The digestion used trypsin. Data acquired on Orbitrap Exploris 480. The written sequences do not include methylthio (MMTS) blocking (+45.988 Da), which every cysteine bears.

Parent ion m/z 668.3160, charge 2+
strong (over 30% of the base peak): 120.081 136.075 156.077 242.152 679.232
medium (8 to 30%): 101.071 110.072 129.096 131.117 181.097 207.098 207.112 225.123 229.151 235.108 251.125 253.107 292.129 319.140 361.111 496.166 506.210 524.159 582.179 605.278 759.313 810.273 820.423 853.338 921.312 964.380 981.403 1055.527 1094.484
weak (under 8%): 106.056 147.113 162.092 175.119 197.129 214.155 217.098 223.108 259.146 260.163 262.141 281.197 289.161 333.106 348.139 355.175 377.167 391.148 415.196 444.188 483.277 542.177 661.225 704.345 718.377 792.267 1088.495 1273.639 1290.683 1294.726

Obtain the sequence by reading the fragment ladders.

The precursor appears at m/z 668.3160 with charge 2+; its neutral mass is 1334.617 Da.

Take water plus a proton (19.018) as the start and read the y series from the C-terminus:
y1 147.113: +128.095 = K
y2 262.141: +115.028 = D
y3 377.167: +115.026 = D
y4 506.210: +129.043 = E
y5 605.278: +99.068 = V
y6 704.345: +99.067 = V
y7 853.338: +148.993 = C(+45.99)
y8 981.403: +128.065 = Q
y9 1094.484: +113.081 = L/I
From: last y ion; to: whole peptide (MH+); difference: 241.14 = possibly L/I + Q (order not shown)

Sequence with mass gaps: <241.14>LQCVVEDDK. L is written for L/I.

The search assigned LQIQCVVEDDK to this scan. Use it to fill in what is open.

241.14 = LQ (calculated 241.143)
Total: 1334.621 Da calculated, 1334.617 Da from the precursor.

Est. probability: 0.99
Fragment ions:
242.152: b2
1094.484: y9
853.338: y7
605.278: y5
101.071: immonium Q
225.123: b2-17
964.380: y8-17
981.403: y8
506.210: y4
262.141: y2
147.113: y1
704.345: y6
377.167: y3
214.155: a2